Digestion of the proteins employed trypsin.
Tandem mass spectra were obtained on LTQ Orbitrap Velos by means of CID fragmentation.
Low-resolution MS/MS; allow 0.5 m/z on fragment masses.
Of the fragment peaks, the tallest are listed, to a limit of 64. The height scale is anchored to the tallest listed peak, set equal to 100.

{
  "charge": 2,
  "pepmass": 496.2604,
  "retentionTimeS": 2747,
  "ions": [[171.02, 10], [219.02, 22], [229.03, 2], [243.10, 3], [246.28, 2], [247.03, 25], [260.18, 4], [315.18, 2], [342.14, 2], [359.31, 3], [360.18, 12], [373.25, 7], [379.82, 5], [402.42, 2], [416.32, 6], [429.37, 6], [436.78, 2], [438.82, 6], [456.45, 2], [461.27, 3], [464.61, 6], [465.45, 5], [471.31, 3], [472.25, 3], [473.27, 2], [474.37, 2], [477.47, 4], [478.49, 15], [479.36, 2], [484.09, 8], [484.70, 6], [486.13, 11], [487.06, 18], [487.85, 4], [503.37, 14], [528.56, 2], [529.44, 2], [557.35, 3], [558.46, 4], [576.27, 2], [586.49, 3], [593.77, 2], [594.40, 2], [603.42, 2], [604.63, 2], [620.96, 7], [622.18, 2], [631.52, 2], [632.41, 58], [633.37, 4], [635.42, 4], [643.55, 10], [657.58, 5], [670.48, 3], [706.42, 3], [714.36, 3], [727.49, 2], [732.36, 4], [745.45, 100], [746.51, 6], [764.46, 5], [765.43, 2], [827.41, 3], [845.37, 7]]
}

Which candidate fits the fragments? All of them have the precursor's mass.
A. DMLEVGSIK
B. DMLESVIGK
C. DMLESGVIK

(C)

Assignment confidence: confident
Ions assigned: 219.02 [a2], 229.03 [b2-H2O], 247.03 [b2], 260.18 [y2], 342.14 [b3-H2O], 359.31 [y3], 360.18 [b3], 416.32 [y4], 461.27 [a4], 471.31 [b4-H2O], 487.06 [precursor-H2O 2+], 503.37 [y5], 576.27 [b5], 632.41 [y6], 714.36 [b7-H2O], 727.49 [y7-H2O], 732.36 [b7], 745.45 [y7], 746.51 [y7 isotope], 827.41 [b8-H2O], 845.37 [b8]